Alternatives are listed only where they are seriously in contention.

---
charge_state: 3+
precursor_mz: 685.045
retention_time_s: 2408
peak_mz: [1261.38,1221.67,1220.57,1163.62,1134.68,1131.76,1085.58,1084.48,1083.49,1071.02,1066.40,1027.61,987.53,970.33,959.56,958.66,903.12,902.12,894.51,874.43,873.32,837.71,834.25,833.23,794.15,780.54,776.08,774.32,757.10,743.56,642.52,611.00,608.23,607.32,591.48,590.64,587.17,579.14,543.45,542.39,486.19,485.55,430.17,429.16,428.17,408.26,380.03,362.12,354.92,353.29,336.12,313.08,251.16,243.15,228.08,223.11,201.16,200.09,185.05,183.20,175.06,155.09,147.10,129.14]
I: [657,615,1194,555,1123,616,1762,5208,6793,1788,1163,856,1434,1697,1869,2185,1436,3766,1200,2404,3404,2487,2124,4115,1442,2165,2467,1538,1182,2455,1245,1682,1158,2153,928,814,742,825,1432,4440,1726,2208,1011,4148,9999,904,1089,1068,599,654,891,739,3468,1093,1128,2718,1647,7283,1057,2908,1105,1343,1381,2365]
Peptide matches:
#1 HLEINPEHPIVETLRQK 0.99
Chemical formula: C91H149N27O27
Monoisotopic mass: 2052.1116 Da
Matched intensity: 47%
Cleavages seen: 9 of 16
Precursor neutral mass: 2052.113 Da
Order not fixed by the main ion series: I4-N5, P6-E7, P9-I10, E12-Q16
Explained peaks: 147.10: y1, 223.11: a2, 251.16: b2, 362.12: b3-H2O or y9³⁺, 380.03: b3, 485.55: b8²⁺, 542.39: y9²⁺, 579.14: a5, 590.64: b10²⁺, 607.32: b5, 611.00: y10²⁺, 774.32: y6, 833.23: b7, 834.25: b7 iso1, 837.71: y14²⁺, 873.32: y7, 874.43: y7 iso1, 902.12: y15²⁺, 958.66: y16²⁺, 970.33: b8, 1083.49: y9, 1084.48: y9 iso1, 1163.62: b10-NH3, 1220.57: y10, 1221.67: y10 iso1, 1261.38: b11-H2O

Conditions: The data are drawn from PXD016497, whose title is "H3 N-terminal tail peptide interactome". Species sampled: Xenopus laevis. Digestion protease: trypsin. Instrument = Orbitrap Fusion; fragmentation = HCD. Fragment m/z values are accurate only to about 0.5.